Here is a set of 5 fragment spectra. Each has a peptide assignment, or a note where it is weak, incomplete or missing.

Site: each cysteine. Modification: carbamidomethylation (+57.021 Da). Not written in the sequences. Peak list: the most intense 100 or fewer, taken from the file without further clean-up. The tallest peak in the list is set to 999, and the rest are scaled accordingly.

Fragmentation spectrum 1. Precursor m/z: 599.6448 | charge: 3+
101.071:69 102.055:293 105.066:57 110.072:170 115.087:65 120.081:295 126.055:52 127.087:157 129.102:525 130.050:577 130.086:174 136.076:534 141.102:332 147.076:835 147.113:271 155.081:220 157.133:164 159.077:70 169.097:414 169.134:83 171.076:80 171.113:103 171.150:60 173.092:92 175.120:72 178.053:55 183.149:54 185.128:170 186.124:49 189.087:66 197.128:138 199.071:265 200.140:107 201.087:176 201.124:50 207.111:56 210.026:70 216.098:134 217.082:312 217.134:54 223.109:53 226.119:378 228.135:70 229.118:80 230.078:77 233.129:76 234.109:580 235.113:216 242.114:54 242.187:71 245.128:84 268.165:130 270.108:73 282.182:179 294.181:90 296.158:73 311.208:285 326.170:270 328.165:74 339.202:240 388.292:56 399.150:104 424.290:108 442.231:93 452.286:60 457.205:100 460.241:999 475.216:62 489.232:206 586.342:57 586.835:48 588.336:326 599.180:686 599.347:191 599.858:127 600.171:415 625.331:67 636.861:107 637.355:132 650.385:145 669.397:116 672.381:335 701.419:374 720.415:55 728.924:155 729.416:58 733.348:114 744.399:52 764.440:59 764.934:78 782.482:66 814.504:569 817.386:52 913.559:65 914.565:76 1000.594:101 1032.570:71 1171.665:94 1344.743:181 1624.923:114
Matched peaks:
* 102.055 = a1
* 110.072 = imm H
* 129.102 = y1-H2O
* 130.086 = y1-NH3
* 136.076 = imm Y
* 147.113 = y1
* 189.087 = a2
* 199.071 = b2-H2O
* 217.082 = b2
* 270.108 = b3-H2O
* 388.292 = y3
* 399.150 = b4-H2O
* 625.331 = y11-NH3++
* 669.397 = y6
* 782.482 = y7
* 1032.570 = y9
Candidate: ESAEIAYSYIGSHLKK via the M+1 peak
Match confidence: 0.75

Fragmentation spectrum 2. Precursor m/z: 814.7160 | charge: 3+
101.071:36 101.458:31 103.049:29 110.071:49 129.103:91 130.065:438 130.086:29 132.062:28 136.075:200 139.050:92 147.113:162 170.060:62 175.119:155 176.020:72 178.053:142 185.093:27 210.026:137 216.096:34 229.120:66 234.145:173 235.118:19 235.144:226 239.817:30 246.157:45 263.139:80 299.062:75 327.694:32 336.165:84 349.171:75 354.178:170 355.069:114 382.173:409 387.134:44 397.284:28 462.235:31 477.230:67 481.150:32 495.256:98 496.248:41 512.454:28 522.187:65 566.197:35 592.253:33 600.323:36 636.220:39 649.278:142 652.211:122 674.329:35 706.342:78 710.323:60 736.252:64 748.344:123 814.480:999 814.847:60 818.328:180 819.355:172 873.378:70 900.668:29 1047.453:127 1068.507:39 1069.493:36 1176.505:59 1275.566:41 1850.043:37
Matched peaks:
* 101.071 = imm Q
* 136.075 = imm Y
* 175.119 = y1
* 235.144 = a2
* 246.157 = y2
* 263.139 = b2
* 462.235 = int. VYQA
* 706.342 = b6
* 748.344 = y6
* 1047.453 = y9
* 1068.507 = b9
* 1176.505 = y10
* 1275.566 = y11
Candidate: YVESQVYQAVVENNACE[Methyl]QAAR
Match confidence: 0.40

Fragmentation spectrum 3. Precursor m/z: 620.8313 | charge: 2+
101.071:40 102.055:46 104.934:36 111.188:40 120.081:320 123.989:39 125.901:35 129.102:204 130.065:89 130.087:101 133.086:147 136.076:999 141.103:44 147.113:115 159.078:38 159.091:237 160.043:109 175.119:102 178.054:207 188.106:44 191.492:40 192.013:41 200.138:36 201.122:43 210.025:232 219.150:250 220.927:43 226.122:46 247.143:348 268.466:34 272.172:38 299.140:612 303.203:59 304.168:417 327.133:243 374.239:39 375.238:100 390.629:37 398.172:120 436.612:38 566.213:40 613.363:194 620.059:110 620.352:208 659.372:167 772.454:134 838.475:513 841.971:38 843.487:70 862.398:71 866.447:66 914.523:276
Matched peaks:
* 129.102 = y1-H2O
* 130.087 = y1-NH3
* 136.076 = imm Y
* 147.113 = y1
* 299.140 = a2
* 303.203 = y3
* 327.133 = b2
* 374.239 = y4
* 398.172 = b3
* 659.372 = y7
* 772.454 = y8
* 843.487 = y9
* 914.523 = y10
Candidate: YYAALN[Deamidated]GLAGVK
Match confidence: 0.95
Mass error: -1.5 ppm; Explained intensity: 41%

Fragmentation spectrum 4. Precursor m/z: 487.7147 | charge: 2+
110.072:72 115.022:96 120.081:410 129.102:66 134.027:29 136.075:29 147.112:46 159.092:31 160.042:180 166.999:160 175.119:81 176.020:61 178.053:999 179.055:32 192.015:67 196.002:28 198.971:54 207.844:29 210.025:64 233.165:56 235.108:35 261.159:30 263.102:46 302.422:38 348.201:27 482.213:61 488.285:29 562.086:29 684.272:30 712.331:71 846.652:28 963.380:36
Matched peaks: none made
Candidate: unassigned

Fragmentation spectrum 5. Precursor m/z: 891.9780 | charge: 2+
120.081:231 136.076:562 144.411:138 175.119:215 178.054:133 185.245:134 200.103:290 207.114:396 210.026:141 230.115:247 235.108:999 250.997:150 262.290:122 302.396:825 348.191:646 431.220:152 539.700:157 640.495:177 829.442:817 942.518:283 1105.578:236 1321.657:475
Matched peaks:
* 136.076 = imm Y
* 175.119 = y1
* 207.114 = a2
* 235.108 = b2
* 348.191 = b3
* 829.442 = y8
* 942.518 = y9
* 1105.578 = y10
* 1321.657 = y12
Candidate: AYLITDYLGGQDIIAR via the M+1 peak
Match confidence: 0.90
Explained intensity: 62%

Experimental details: Protein cleavage by trypsin. Spectra were acquired on Orbitrap Fusion. The software merged each recognised isotope cluster into one peak at charge 1.